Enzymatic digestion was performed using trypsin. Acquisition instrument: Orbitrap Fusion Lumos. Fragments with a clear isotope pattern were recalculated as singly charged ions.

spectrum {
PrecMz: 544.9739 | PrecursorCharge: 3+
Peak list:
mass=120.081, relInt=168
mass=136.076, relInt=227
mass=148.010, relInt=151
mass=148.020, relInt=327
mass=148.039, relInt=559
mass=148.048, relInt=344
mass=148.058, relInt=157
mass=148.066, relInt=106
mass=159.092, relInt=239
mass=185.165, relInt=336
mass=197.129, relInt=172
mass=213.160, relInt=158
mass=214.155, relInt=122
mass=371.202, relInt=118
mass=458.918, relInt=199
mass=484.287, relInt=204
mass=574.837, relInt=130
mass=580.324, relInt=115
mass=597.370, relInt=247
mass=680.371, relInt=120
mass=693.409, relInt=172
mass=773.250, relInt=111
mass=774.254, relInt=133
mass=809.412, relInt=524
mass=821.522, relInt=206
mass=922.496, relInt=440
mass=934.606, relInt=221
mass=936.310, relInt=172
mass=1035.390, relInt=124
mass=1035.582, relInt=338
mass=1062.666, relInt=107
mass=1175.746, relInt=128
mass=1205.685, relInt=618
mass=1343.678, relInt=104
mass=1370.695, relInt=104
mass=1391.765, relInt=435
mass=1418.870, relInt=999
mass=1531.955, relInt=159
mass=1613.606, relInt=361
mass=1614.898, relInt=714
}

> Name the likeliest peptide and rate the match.
QLWGLLIEETEK(+8.01)R(+10.01), very high, 99%

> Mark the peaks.
imm(W)	159.092
a2	214.155
y9²⁺	574.837
b5-H2O	580.324
y5	680.371
b6-H2O	693.409
y6	809.412
y7	922.496
y8	1035.582
y10	1205.685
y11	1391.765

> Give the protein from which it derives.
Spectrin beta chain, non-erythrocytic 1 (SPTBN1, Q01082), residues 1572 to 1584.

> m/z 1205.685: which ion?
m/z 1205.685 is identified as y10, representing the last 10 residues (GLLIEETEKR), charge 1+.

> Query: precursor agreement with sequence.
Error in ppm: -0.2 (calculated m/z 544.9740).

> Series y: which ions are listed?
y5, y6, y7, y8, y9, y10 and y11.